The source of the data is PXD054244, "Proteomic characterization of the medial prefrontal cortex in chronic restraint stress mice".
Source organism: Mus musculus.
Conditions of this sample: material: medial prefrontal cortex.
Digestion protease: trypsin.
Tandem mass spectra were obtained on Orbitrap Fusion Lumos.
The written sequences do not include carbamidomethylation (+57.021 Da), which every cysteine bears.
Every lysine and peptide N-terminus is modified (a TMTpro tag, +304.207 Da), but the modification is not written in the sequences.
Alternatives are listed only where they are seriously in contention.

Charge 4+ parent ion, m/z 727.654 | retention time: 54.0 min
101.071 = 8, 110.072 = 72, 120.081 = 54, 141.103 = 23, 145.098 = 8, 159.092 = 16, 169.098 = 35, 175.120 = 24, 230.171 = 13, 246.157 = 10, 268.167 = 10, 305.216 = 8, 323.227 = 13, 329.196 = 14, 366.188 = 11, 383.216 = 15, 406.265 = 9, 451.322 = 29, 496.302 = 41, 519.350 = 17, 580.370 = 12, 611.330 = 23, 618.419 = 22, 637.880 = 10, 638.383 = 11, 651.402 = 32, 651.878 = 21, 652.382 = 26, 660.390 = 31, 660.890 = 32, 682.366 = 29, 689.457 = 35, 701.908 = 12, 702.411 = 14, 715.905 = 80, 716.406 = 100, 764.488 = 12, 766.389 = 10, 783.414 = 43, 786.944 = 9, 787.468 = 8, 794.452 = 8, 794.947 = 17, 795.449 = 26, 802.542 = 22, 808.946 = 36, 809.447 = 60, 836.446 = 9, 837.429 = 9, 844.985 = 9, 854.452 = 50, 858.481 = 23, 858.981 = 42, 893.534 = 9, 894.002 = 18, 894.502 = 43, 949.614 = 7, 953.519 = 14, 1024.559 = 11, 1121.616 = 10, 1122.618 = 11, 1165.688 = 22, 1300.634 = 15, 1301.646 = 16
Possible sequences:
- TLVALFTDHQWVAPAVATADLHAR [99%]
Molecular formula: C127[13C]7H208N34[15N]2O36 | Calculated monoisotopic mass: 2906.5728 Da | Matched intensity: 73% | Cleavages seen: 22 of 23 | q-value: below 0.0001 | Precursor neutral mass: 2906.587 Da | Residues whose order the peaks leave open: T7-D8
Identified fragments: b10^2 M+1 (716.406); b10^2 (715.905); immonium H (110.072); b11^2 M+1 (809.447); immonium F (120.081); y8 (854.452); y7 (783.414); b12^2 M+1 (858.981); y4 (496.302); b11^2 (808.946); internal AP (169.098); b4 (689.457); y6 (682.366); b9^2 M+1 (652.382); y1 (175.120); y5 (611.330); internal AP-CO (141.103); b12^2 (858.481); b3 (618.419); b5 (802.542); b8 (1165.688); b9^2 (651.878); b13^2 (894.002); b2 (519.350); immonium W (159.092); y3 (383.216); y9 (953.519); y11 M+1 (1122.618); y10 (1024.559); y3-NH3 (366.188); y7-NH3 (766.389); y11 (1121.616); internal VAP (268.167); y2 (246.157); y8-H2O (836.446); y8-NH3 (837.429); b1 (406.265); cleaved tag (305.216); immonium Q (101.071); b6 (949.614)